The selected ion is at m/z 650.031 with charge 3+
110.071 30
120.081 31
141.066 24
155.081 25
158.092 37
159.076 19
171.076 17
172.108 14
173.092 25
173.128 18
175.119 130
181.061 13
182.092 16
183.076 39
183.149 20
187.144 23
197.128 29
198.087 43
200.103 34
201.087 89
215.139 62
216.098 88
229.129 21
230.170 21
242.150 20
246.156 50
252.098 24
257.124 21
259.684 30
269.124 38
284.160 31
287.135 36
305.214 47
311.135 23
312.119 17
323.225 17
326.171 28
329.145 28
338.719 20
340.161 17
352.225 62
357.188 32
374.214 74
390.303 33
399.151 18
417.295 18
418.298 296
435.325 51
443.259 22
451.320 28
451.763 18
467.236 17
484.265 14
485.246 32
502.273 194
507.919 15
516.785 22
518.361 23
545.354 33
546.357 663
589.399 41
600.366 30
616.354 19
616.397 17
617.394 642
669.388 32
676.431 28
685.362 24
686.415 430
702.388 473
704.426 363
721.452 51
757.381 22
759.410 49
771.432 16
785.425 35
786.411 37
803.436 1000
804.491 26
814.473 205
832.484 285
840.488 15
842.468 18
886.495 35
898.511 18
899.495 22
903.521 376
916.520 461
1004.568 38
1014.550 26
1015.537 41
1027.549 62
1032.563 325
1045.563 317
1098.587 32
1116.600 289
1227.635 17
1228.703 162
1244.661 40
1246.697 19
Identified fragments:
141.07 internal AS-H2O
158.09 y(1)-NH3
159.08 internal AS
172.11 internal QA-CO
173.09 internal AE-CO
175.12 y(1)
183.08 internal AE-H2O
187.14 internal IT-CO
197.13 internal IT-H2O
198.09 internal SQ-H2O
200.10 internal QA
201.09 internal AE
215.14 internal IT
216.10 internal SQ
229.13 y(2)-NH3
242.15 internal LQ
246.16 y(2)
257.12 internal QQ
269.12 internal QAS-H2O
287.14 internal QAS
305.21 whole tag
311.14 internal QAE-H2O
329.15 internal QAE
357.19 y(3)-NH3
374.21 y(3)
390.30 a(1)
418.30 b(1)
484.27 y(4)-H2O
485.25 y(4)-NH3
502.27 y(4)
518.36 a(2)
546.36 b(2)
589.40 a(3)
600.37 b(3)-NH3
617.39 b(3)
676.43 a(4)
685.36 y(6)-NH3
686.42 b(4)-H2O
702.39 y(6)
704.43 b(4)
757.38 y(14)-NH3^2
785.43 y(7)-H2O
786.41 y(7)-NH3
803.44 y(7)
804.49 a(5)
814.47 b(5)-H2O
832.48 b(5)
886.50 b(6)-NH3
898.51 y(8)-H2O
899.50 y(8)-NH3
903.52 b(6)
916.52 y(8)
1004.57 a(7)
1014.55 b(7)-H2O
1015.54 b(7)-NH3
1027.55 y(9)-H2O
1032.56 b(7)
1045.56 y(9)
1098.59 y(10)-H2O
1116.60 y(10)
1227.64 y(11)-NH3
1244.66 y(11)
1246.70 b(9)
Ranking:
  [+304.2071]-LQASQAEITSLQQAR [secure]
Elemental formula: C76[13C]7H143N23[15N]2O28; Calculated monoisotopic mass: 1947.0710 Da; Intensity explained: 88%; Bonds covered: 13 of 14; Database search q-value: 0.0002; From protein: Golgin A3 (Golga3, D3ZLD5); Protein positions: 557-571; Measured neutral mass: 1947.071 Da; Order not shown by the fragments: S10-L11

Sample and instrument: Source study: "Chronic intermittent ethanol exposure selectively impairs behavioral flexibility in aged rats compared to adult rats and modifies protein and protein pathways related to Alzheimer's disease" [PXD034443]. The sample under study is from Rattus norvegicus. Conditions of this sample: material: hippocampus; time: young adult (8 weeks old at start); tmt mix: ethanol gavage and water gavage rats; fraction: 24. The protease used was trypsin. Analysis was carried out on Q Exactive HF.